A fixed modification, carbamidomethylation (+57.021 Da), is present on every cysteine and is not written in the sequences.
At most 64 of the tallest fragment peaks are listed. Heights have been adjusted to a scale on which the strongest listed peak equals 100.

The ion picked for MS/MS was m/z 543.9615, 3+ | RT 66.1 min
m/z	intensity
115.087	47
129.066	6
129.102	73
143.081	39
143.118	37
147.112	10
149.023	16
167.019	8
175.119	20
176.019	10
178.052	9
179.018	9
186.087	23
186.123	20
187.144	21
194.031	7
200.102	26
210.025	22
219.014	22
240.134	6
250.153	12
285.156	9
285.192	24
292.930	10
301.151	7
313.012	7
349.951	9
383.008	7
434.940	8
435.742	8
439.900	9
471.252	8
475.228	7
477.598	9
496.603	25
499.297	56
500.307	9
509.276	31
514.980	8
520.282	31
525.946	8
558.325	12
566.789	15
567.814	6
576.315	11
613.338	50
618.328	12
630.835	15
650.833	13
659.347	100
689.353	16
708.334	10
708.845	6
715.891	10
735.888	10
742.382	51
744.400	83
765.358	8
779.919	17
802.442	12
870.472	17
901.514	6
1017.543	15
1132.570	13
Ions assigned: 175.119 is y1, 499.297 is y4, 250.153 is y4^2, 742.382 is y6, 870.472 is y7, 435.742 is y7^2, 1132.570 is y9, 566.789 is y9^2, 630.835 is y10^2, 659.347 is y11^2, 715.891 is y12^2, 477.598 is y12^3, 744.400 is y13^2, 496.603 is y13^3, 779.919 is y14^2, 520.282 is y14^3, 143.081 is b2, 200.102 is b3, 1017.543 is b10, 509.276 is b10^2, 650.833 is y11-NH3^2, 735.888 is y13-NH3^2, 115.087 is a2, 129.066 is AG internal, 186.123 is GK internal, 301.151 is GKD internal
Peptide call: AAGIGKDFKENPNLR
Est. probability: 99%
Formula: C71H116N22O22; Precursor error: -0.5 ppm; Matched intensity: 56%; Cleavages seen: 11 of 14; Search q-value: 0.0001; Order not shown by the fragments: D7-F8, P12-L14

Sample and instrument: The study's record names Homo sapiens and Mus musculus. The peptides result from digestion with trypsin. Mass spectrometer: Q Exactive.